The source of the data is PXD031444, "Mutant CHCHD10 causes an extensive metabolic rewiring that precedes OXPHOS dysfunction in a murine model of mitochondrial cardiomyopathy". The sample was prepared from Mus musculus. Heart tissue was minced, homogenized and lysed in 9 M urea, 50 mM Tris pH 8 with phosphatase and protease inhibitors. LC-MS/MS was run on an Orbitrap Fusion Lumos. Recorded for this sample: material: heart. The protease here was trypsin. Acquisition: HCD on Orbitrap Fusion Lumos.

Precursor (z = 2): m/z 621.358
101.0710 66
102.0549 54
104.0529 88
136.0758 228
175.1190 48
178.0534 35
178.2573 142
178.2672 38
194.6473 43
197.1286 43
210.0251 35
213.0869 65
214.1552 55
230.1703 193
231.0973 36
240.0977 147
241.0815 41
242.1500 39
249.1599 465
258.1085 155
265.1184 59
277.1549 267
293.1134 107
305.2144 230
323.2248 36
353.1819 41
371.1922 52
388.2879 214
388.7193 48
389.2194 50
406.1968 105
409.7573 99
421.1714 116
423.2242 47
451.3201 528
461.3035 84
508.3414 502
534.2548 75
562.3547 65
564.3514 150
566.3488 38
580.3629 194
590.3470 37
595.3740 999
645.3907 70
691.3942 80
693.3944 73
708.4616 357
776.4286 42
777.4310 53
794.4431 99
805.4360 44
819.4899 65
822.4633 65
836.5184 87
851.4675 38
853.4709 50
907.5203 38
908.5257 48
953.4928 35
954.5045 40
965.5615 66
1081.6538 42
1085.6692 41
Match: LYEQLSGK[TMTpro]
Match confidence: high, 99%
Formula: C50[13C]7H93N11[15N]2O17
Monoisotopic mass: 1240.6988 Da
Share of listed intensity explained: 65%
Cleavages seen: 6 of 7
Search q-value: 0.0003
Source protein: Phosphatidylethanolamine-binding protein 1 (Pebp1, P70296)
Protein positions: 180-187
Precursor neutral mass: 1240.701 Da
Residues the ladder does not order: L1-Y2
Matched peaks: 451.3201 y1 | 508.3414 y2 | 595.3740 y3 | 708.4616 y4 | 836.5184 y5 | 965.5615 y6 | 277.1549 b2 | 406.1968 b3 | 534.2548 b4 | 819.4899 y5-NH3 | 409.7573 y5-H2O(2+) | 249.1599 a2 | 214.1552 QL-CO internal | 240.0977 EQ-H2O internal | 242.1500 QL internal | 258.1085 EQ internal | 265.1184 YE-CO internal | 293.1134 YE internal | 353.1819 EQL-H2O internal | 371.1922 EQL internal | 421.1714 YEQ internal | 101.0710 Imm-Q | 102.0549 Imm-E | 136.0758 Imm-Y | 305.2144 whole tag